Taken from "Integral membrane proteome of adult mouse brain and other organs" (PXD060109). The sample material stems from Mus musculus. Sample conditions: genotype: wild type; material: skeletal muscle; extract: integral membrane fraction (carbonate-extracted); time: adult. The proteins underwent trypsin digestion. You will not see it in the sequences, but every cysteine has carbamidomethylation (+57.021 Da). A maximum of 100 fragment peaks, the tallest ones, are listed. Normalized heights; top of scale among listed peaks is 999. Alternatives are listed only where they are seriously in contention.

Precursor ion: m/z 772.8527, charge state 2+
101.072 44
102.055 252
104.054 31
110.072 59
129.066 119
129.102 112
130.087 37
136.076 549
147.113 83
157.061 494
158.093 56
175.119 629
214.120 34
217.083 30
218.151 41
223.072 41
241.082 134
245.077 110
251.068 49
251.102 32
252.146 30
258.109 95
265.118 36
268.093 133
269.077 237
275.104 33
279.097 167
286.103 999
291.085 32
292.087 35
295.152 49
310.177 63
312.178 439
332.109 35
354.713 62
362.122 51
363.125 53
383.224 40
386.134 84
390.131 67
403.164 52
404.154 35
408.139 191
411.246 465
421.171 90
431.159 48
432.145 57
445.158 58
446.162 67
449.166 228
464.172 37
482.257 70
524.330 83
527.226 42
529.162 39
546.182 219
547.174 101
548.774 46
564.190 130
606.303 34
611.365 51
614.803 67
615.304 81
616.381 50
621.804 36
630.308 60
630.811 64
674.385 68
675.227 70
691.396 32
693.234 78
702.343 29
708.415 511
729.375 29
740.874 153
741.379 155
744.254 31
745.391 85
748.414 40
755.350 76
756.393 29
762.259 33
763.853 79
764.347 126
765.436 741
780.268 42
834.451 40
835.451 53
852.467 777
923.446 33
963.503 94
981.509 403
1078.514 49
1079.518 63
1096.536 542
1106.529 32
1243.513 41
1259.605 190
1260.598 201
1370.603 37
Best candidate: (fo)-QEYDESGPSIVHR
Estimated confidence: 80%
Annotation:
ion	m/z
y1	175.119
y2	312.178
y3	411.246
y4	524.330
y5	611.365
y6	708.415
y6²⁺	354.713
y7	765.436
y7²⁺	383.224
y8	852.467
y9	981.509
y10	1096.536
y10²⁺	548.774
y11	1259.605
y11²⁺	630.308
b1	157.061
b2	286.103
b3	449.166
b4	564.190
b5	693.234
b6	780.268
y1-NH3	158.093
y2-NH3	295.152
y6-NH3	691.396
y7-NH3	748.414
y8-H2O	834.451
y8-NH3	835.451
y9-H2O	963.503
y9-H2O²⁺	482.257
y10-NH3	1079.518
b2-H2O	268.093
b2-NH3	269.077
b3-H2O	431.159
b3-NH3	432.145
b4-H2O	546.182
b5-H2O	675.227
b6-H2O	762.259
a1	129.066
a2	258.109
a3	421.171
precursor-H2O²⁺	763.853
precursor-NH3²⁺	764.347
ES internal	217.083
DE internal	245.077
YD-CO internal	251.102
YD internal	279.097
DES internal	332.109
EYD-H2O internal	390.131
EYD internal	408.139
Imm-Q	101.072
Imm-E	102.055
Imm-H	110.072
Imm-Y	136.076
y11²⁺ isotope	630.811
y11 isotope	1260.598